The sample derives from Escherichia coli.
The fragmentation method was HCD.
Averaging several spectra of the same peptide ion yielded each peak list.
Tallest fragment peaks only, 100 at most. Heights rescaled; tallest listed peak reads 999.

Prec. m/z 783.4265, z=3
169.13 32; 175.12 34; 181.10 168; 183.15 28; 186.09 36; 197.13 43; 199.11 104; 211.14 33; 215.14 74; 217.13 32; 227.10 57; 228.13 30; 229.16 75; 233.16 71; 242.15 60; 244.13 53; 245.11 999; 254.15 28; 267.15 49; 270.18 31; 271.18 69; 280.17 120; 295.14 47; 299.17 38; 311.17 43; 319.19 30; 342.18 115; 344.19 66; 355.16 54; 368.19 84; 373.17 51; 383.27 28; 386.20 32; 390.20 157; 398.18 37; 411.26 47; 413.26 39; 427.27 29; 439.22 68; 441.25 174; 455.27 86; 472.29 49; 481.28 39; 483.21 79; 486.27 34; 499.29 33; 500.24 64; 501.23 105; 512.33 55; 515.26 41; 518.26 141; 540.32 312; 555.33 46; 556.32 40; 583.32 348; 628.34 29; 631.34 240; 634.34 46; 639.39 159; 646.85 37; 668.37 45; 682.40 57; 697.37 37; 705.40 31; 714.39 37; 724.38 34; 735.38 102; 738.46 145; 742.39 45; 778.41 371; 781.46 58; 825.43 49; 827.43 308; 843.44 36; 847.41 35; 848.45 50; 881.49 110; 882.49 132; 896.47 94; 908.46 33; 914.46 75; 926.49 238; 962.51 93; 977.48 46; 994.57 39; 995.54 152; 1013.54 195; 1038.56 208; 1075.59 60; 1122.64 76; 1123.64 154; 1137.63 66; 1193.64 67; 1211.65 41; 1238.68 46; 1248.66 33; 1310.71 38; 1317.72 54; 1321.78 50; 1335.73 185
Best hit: AGGLSLGWTAVPTVLFFIQNEK
Chance of being right: 0.99
Calculated mass: 2347.2576 Da | Matched intensity: 31% | Backbone bonds with an ion: 14 of 21
Peak identities: 186.09 [b3], 228.13 [int(GGL)], 271.18 [a4], 299.17 [b4], 368.19 [b5-H2O], 373.17 [y3-NH3], 386.20 [b5], 390.20 [y3], 411.26 [int(PTVL)], 481.28 [b6-H2O], 499.29 [b6], 500.24 [y4-H2O], 501.23 [y4-NH3], 518.26 [y4], 631.34 [y5], 668.37 [y11 2+], 705.40 [int(PTVLFF)], 714.39 [a8], 724.38 [b8-H2O], 742.39 [b8], 778.41 [y6], 825.43 [b9-H2O], 843.44 [b9], 896.47 [b10-H2O], 908.46 [y7-NH3], 1013.54 [b11], 1038.56 [y8], 1137.63 [y9], 1193.64 [b13-H2O], 1211.65 [b13], 1238.68 [y10], 1310.71 [b14], 1317.72 [y11-H2O], 1335.73 [y11]